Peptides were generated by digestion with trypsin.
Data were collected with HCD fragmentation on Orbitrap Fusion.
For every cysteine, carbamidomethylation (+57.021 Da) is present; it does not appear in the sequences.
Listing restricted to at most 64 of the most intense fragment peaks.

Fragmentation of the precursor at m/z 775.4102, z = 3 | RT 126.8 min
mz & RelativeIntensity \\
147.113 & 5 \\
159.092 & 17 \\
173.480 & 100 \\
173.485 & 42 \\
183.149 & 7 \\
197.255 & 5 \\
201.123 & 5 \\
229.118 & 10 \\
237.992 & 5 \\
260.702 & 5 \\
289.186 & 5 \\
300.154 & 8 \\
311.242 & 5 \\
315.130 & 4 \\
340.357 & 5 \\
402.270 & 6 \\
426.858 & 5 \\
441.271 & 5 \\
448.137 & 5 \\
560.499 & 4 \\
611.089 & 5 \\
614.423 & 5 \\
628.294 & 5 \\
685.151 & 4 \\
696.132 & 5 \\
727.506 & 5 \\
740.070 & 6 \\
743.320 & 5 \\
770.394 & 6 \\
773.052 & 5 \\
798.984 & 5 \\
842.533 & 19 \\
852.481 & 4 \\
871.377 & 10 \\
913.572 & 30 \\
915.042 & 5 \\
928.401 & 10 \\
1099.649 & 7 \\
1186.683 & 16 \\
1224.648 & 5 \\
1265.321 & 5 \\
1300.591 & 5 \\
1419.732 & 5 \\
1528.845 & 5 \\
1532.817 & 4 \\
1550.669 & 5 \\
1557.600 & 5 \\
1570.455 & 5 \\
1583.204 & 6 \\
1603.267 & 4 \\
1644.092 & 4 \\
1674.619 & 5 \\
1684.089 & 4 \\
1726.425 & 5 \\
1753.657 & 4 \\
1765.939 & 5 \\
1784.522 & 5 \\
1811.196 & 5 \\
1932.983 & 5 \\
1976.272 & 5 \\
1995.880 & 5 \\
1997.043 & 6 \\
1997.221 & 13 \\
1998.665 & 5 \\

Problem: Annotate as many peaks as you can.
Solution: 147.113: y1+, 159.092: imm. W, 201.123: a2+, 229.118: b2+, 289.186: y3+, 300.154: b3+, 315.130: internal DAAG, 402.270: y4+, 441.271: internal DLIV, 614.423: y6+, 628.294: b7+, 727.506: y7+, 743.320: b8+, 842.533: y8+, 871.377: b10+, 913.572: y9+, 928.401: b11+, 1099.649: y10+, 1186.683: y11+

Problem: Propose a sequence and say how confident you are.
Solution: IDAAGAEDGAGPISWADLIVLAAK - 99%

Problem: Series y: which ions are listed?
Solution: y1, y3, y4, y6, y7, y8, y9, y10 and y11.

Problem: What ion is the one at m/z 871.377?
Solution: Peak at m/z 871.377, assigned b10+: the first 10 residues (IDAAGAEDGA), charge 1+.